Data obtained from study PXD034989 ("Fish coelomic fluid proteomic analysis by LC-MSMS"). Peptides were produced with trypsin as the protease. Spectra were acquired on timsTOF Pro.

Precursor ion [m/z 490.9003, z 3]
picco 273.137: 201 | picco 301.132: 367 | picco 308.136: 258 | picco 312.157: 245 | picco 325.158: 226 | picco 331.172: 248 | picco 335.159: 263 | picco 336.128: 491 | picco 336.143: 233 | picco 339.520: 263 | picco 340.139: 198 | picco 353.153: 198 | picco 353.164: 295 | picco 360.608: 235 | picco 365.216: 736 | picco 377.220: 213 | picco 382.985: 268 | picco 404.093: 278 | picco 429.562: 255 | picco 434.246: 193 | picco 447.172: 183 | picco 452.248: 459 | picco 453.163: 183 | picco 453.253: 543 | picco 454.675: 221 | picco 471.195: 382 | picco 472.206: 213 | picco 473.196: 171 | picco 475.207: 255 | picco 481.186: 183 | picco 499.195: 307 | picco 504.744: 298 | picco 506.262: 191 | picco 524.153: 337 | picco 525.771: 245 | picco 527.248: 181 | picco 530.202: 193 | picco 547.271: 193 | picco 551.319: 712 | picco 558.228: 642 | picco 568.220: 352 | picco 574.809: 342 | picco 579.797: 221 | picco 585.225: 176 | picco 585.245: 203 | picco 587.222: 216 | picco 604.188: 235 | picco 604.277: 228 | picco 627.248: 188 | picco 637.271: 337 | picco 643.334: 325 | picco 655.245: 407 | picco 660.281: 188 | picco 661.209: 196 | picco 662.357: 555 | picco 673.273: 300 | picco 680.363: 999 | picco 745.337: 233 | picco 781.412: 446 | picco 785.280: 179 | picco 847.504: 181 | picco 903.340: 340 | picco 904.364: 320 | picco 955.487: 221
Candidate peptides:
* QSHYSSTEVSFAK | 99%
PTMs: none
Calculated monoisotopic mass: 1469.6787 Da
Mass error: +0.3 ppm
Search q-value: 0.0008
From protein: Protein LEG1 homolog (LOC116066504, A0A8C9WWS1)
Protein positions: 229-241
Order not fixed by the main ion series: Q1-H3, F11-K13
Ions assigned:
325.158,a3
336.128,b3-NH3
353.153,b3
365.216,y3
434.246,y4-H2O
452.248,y4
499.195,b4-NH3
551.319,y5
585.245,b5-H2O
662.357,y6-H2O
680.363,y6
781.412,y7
903.340,b8-NH3
955.487,y9